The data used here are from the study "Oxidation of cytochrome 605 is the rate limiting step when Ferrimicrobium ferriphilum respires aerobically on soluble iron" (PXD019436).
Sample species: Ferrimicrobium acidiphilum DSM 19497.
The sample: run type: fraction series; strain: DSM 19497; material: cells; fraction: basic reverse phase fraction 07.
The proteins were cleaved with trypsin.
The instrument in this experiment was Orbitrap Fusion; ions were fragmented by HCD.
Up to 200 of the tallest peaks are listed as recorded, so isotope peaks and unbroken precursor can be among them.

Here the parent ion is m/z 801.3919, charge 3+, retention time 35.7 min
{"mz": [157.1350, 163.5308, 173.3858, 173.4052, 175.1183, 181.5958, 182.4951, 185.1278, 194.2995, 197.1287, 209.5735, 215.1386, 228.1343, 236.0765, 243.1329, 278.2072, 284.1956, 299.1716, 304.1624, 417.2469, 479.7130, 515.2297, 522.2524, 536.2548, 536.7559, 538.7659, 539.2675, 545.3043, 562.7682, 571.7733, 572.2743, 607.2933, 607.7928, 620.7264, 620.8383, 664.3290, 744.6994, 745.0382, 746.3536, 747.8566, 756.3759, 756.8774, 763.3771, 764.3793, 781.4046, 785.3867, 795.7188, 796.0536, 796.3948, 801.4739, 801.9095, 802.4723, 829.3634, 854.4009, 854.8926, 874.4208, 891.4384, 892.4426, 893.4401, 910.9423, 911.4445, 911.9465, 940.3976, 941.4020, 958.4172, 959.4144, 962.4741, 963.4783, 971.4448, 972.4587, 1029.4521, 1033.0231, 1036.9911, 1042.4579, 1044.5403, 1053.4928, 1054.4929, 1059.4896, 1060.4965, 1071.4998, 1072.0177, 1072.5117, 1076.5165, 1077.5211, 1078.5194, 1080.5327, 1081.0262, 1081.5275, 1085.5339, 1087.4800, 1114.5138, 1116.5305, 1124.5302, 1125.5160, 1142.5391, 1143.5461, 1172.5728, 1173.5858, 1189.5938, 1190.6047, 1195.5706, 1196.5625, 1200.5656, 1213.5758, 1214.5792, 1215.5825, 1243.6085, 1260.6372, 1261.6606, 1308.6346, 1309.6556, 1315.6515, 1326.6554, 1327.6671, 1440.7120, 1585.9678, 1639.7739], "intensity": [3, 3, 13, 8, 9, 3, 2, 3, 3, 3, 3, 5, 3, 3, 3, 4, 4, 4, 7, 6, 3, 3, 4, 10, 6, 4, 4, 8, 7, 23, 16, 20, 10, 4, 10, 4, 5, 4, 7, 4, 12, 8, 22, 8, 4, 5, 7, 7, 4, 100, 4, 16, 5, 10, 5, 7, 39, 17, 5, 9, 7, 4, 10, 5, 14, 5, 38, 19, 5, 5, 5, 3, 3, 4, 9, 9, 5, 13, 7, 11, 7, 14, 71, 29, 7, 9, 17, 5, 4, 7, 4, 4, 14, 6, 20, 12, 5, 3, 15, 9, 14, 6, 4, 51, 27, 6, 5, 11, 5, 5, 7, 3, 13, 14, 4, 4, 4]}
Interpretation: ELADDREELAALNAQW(diox)QLER [90%]
Elemental formula: C101H160N30O38
Monoisotopic mass: 2401.1510 Da
Intensity explained: 71%
Protein match: Chaperone protein ClpB (clpB, A0A0D8FVV8)
Position in protein: 435-454
Species: Ferrimicrobium acidiphilum
Ion assignments:
ion	m/z
y8	1076.5165
b11	1213.5758
y6	891.4384
y7	962.4741
y8 M+1	1077.5211
b11 M+1	1214.5792
b10(2+)	571.7733
y5	763.3771
b10	1142.5391
b11(2+)	607.2933
y7 M+1	963.4783
y6 M+1	892.4426
y18(2+) M+1	1081.0262
b10(2+) M+1	572.2743
y9	1189.5938
y18-NH3(2+) M+1	1072.5117
b12 M+1	1327.6671
b11-H2O	1195.5706
b8	958.4172
b10-H2O	1124.5302
b12	1326.6554
y8-NH3	1059.4896
b10 M+1	1143.5461
b14(2+)	756.3759
b9	1071.4998
y10	1260.6372
b9(2+)	536.2548
b8-H2O	940.3976
b11(2+) M+1	607.7928
b9-H2O	1053.4928
y18(2+)	1080.5327
y1	175.1183
y9 M+1	1190.6047
b14(2+) M+1	756.8774
y4	545.3043
y5 M+1	764.3793
y8 M+2	1078.5194
y18-NH3(2+)	1072.0177
y6-NH3	874.4208
parent-NH3(3+)	795.7188
parent-NH3(3+) M+1	796.0536
b10-H2O(2+)	562.7682
y8-NH3 M+1	1060.4965
y2	304.1624
y5-NH3	746.3536
b10-NH3	1125.5160
b9(2+) M+1	536.7559
b11 M+2	1215.5825
y3	417.2469
y18(2+) M+2	1081.5275
y9-NH3	1172.5728
b9-H2O M+1	1054.4929
b8-H2O M+1	941.4020
b7	829.3634
a2	215.1386
y10-NH3	1243.6085
b8 M+1	959.4144
b12-H2O	1308.6346
y6 M+2	893.4401
y8(2+) M+1	539.2675
y8(2+)	538.7659
parent-NH3(3+) M+2	796.3948
b13	1440.7120
internal ALN	299.1716
b14-NH3(2+)	747.8566
y9-NH3 M+1	1173.5858
b2	243.1329
b8(2+)	479.7130
internal LN	228.1343
internal LA-CO	157.1350
internal LA	185.1278